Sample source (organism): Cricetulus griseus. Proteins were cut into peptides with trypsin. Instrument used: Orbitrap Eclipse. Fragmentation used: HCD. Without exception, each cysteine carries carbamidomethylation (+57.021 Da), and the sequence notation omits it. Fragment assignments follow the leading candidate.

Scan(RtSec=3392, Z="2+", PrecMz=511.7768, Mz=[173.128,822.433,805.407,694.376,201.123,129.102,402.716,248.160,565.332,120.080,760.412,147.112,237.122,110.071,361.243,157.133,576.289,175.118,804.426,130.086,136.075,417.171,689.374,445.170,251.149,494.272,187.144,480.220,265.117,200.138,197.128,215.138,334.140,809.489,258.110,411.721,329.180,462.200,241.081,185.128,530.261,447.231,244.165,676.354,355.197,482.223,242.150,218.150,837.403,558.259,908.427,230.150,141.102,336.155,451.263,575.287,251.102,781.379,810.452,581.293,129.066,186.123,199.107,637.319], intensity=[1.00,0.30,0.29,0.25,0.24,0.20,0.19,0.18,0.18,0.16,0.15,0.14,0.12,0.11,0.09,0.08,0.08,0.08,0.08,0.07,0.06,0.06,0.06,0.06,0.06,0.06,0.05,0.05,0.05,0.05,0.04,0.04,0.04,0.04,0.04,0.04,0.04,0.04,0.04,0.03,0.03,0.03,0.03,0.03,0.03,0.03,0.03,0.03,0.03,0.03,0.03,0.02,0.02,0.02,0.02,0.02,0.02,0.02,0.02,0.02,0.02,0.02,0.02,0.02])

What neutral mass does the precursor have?
Multiplying (m/z − 1.00728) by 2 gives a neutral mass of 1021.539 Da.

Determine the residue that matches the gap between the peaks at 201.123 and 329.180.
A difference of 128.057 is observed; it matches glutamine (Q), residue mass 128.059.

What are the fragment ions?
y1 at 147.11, y2 at 248.16, y3 at 361.24, y5 at 565.33, y6 at 694.38, y7 at 822.43, y7++ at 411.72, b2 at 201.12, b3 at 329.18, y1-H2O at 129.10, y1-NH3 at 130.09, y2-H2O at 230.15, y7-H2O at 804.43, y7-NH3 at 805.41, y7-H2O++ at 402.72, a2 at 173.13, int. IT-CO at 187.14, int. IT-H2O at 197.13, int. IT at 215.14, int. LQ at 242.15, int. EGF at 334.14, int. QEGF at 462.20, imm. F at 120.08

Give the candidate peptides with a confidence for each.
SLQEGFITK
Reliability: very strong, 99%

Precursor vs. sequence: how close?
The m/z calculates to 511.7795, so the error is -5.2 ppm.